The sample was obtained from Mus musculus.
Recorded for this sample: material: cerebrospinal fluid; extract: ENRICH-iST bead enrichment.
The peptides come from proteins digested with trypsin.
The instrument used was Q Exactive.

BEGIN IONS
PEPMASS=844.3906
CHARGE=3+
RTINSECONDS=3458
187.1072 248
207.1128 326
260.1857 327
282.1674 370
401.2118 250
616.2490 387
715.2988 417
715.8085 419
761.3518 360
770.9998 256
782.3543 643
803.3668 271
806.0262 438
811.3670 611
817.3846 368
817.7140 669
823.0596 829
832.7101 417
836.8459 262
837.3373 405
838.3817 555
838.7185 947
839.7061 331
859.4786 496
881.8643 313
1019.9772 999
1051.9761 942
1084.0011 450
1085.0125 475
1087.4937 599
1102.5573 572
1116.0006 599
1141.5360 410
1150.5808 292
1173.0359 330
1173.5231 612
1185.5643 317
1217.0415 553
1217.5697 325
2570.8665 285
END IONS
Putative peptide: VSNGAGSM[Oxidation]SVSLVADENPFAQGALR with a potassium ion in place of a proton (+37.956 Da) (unlocalised) (prob. 40%)
Neutral mass: 2530.150 Da
Peaks accounted for: 187.1072 b_2, 761.3518 y_14-NH3(2+), 782.3543 y_23(3+), 811.3670 y_24(3+), 838.3817 precursor-H2O(3+), 838.7185 precursor-NH3(3+), 859.4786 y_8, 1019.9772 y_20-CH4SO(2+), 1051.9761 y_20(2+), 1084.0011 y_22-CH4SO(2+), 1087.4937 y_21(2+), 1102.5573 y_10, 1116.0006 y_22(2+), 1173.0359 y_23(2+)